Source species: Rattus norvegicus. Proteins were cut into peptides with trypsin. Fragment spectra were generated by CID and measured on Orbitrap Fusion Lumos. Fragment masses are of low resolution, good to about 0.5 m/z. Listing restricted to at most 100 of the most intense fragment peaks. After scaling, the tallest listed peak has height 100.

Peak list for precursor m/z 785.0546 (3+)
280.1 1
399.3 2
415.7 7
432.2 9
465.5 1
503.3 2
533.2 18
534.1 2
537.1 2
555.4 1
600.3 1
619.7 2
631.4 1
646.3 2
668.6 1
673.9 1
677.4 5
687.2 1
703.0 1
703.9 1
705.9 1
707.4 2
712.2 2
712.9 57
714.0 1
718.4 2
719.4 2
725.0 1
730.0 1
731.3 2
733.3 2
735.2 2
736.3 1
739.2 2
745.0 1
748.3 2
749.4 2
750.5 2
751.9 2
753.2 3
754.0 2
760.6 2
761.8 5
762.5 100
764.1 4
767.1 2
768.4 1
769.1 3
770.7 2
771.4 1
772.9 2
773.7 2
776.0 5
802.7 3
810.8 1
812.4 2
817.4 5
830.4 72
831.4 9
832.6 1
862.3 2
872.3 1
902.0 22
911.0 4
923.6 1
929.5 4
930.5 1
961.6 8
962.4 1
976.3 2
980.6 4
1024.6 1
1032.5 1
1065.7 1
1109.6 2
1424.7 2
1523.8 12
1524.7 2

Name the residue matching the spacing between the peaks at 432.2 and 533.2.
Peak-to-peak difference 101.0; matches threonine (T), residue mass 101.0.

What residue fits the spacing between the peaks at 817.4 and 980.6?
Between the peaks lies a gap of 163.2, matching tyrosine (Y), for which the residue mass is 163.1.

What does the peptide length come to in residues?
The peptide has 19 residues.

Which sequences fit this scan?
(+229.16)-SSVSQVYEEDAVPSITPC(+57.02)R
Assignment confidence: very strong

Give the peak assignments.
{"b12++": 762.5, "y7": 830.4, "b11++": 712.9, "b15-H2O++": 902.0, "y4": 533.2, "b12": 1523.8, "y3": 432.2, "y7 iso1": 831.4, "b16++": 961.6, "y7++": 415.7, "b10++": 677.4, "b6": 817.4, "b15++": 911.0, "y8": 929.5, "b7": 980.6, "y13++": 769.1, "b12 iso1": 1524.7, "b3": 503.3, "y6": 733.3, "y4 iso1": 534.1, "y8 iso1": 930.5}

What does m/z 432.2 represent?
The peak at m/z 432.2 is y3: the last 3 residues (PCR), charge 1+.

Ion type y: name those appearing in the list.
y3, y4, y6, y7, y8 and y13.

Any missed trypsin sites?
The peptide contains none.